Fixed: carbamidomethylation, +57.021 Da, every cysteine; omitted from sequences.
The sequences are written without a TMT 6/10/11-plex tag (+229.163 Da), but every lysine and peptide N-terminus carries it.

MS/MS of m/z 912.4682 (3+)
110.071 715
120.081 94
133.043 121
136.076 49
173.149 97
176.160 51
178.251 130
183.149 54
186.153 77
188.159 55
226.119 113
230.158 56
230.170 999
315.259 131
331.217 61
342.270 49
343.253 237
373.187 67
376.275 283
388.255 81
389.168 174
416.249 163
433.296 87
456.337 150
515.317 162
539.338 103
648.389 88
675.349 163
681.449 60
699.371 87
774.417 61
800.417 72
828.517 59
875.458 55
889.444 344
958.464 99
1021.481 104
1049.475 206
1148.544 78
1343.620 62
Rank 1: WVCVDCVHGVVGQPLTCYK
How sure: high
Could also be: none
Modifications: only the fixed ones
Formula: C116[13C]8H193N29[15N]2O32S3
Calculated mass: 2734.3799 Da
Precursor error: +1.0 ppm
Explained intensity: 66%
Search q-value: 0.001
From protein: DNA repair protein complementing XP-C cells (XPC, Q01831)
Location: 542-560
Ion assignments: 230.170: intact tag, 110.071: imm H, 889.444: b5, 376.275: y1, 1049.475: b6, 416.249: b1, 675.349: b3, 515.317: b2, 133.043: imm C(cam), 226.119: int(QP), 1021.481: a6, 539.338: y2, 699.371: y3, 388.255: a1, 1148.544: b7, 800.417: y4, 774.417: b4, 136.076: imm Y

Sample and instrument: Sample source (organism): Homo sapiens. Sample details: material: secretome (cell culture supernatant). The protease here was trypsin. Instrument: Q Exactive.